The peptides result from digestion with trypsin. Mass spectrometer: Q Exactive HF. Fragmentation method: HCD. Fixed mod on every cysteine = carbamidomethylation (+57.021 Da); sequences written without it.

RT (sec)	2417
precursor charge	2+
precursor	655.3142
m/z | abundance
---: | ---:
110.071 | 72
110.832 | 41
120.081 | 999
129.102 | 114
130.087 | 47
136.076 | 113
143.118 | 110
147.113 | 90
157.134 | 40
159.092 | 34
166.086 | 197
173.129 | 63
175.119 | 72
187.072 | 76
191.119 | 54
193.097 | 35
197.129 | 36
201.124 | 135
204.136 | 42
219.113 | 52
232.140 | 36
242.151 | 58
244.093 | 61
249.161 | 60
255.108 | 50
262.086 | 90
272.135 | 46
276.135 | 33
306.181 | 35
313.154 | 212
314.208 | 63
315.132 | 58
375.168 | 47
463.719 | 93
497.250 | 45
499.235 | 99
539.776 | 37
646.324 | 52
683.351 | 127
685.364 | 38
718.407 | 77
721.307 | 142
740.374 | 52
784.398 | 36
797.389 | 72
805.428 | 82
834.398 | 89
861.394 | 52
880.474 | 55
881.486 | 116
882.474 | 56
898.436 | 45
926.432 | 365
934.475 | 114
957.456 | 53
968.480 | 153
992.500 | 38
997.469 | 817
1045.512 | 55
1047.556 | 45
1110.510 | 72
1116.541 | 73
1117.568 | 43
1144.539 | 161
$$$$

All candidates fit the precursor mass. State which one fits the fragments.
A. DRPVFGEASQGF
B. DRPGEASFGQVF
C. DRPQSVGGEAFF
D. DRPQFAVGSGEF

The answer is DRPQSVGGEAFF, option C.

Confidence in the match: 99%
Fragment annotation: 120.081 is imm F, 166.086 is y1+, 187.072 is int(GE), 191.119 is int(AF-CO), 219.113 is int(AF), 244.093 is int(GGE), 255.108 is b2-NH3+, 272.135 is b2+, 313.154 is y2+, 315.132 is int(GGEA), 463.719 is b9++, 497.250 is b4+, 499.235 is b10++, 683.351 is b6+, 740.374 is b7+, 797.389 is b8+, 898.436 is a9+, 926.432 is b9+, 997.469 is b10+, 1116.541 is a11+, 1144.539 is b11+